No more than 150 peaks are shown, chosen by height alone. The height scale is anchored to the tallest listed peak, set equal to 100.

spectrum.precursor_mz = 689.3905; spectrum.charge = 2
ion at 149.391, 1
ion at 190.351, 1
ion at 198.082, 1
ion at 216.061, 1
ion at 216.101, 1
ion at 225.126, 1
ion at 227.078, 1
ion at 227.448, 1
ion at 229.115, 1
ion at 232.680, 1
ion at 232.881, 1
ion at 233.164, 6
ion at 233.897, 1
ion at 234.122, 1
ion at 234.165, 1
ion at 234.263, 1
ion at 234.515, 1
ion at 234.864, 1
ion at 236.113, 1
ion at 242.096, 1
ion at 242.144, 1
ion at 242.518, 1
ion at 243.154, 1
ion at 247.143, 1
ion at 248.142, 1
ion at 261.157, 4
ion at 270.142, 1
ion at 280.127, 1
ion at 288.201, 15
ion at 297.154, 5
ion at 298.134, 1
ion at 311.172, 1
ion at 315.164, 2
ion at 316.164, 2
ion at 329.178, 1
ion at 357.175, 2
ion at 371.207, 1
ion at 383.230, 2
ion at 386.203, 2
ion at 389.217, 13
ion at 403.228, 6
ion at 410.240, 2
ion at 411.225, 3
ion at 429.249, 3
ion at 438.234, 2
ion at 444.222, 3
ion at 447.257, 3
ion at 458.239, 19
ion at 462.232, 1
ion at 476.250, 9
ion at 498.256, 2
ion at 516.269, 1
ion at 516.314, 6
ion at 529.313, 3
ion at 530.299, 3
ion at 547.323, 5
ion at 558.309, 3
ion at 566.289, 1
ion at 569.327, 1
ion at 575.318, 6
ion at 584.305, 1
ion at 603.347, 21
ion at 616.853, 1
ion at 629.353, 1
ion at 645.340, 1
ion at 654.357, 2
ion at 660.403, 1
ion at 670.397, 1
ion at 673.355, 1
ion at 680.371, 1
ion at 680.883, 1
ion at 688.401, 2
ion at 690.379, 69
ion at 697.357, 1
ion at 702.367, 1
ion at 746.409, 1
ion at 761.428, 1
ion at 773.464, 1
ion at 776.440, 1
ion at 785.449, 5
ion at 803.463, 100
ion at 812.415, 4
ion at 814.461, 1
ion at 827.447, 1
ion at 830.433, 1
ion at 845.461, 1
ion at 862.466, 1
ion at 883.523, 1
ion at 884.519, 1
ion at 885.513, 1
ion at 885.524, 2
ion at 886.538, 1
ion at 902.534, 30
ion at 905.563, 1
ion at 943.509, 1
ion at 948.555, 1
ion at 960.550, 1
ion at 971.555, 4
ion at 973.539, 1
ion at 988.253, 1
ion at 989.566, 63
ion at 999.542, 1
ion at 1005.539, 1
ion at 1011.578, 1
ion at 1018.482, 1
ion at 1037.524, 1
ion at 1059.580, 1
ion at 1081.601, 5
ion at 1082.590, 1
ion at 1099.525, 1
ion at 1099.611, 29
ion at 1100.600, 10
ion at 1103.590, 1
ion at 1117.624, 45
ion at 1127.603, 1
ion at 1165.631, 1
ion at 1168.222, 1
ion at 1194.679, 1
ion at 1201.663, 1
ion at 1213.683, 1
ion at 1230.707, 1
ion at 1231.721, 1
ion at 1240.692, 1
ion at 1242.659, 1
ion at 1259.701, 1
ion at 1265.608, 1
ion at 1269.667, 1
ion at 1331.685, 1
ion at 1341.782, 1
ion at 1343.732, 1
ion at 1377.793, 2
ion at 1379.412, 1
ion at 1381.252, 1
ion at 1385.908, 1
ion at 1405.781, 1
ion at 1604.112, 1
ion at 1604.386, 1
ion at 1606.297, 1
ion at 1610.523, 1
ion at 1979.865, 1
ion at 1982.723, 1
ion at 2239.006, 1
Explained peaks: a2 at 233.16; a2 iso1 at 234.17; b2 at 261.16; y2 at 288.20; int(QSV-18) at 297.15; int(QSV) at 315.16; b3-18 at 371.21; y3-17 at 386.20; b3 at 389.22; y3 at 403.23; b4-18 at 458.24; b4 at 476.25; y4 at 516.31; a5 at 547.32; b5 at 575.32; y5 at 603.35; b6-18 at 670.40; y6-17 at 673.36; parent-17^2+ at 680.88; y7-18 at 785.45; y7 at 803.46; b8 at 862.47; y8-18 at 884.52; y8-17 at 885.51; y8 at 902.53; y9-18 at 971.56; y9 at 989.57; y10-18 at 1099.61; y10-17 at 1100.60; y10 at 1117.62; y11-17 at 1213.68; y11 at 1230.71; y11 iso1 at 1231.72
Best hit: FIQSVLSSIDLR, confident
Explained intensity: 73%; Backbone bonds with an ion: 9 of 11; Source protein: Phosphoglucomutase-like protein 5 (PGM5, Q15124); Measured neutral mass: 1376.766 Da; Residues the ladder does not order: L6-S7, L11-R12

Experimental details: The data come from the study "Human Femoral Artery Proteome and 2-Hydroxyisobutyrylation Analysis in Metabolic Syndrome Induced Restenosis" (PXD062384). The sample was obtained from Homo sapiens. The digestion used trypsin. Spectrometer: timsTOF Pro. Processing: isotope clusters collapsed and converted to charge 1; other peaks left as measured.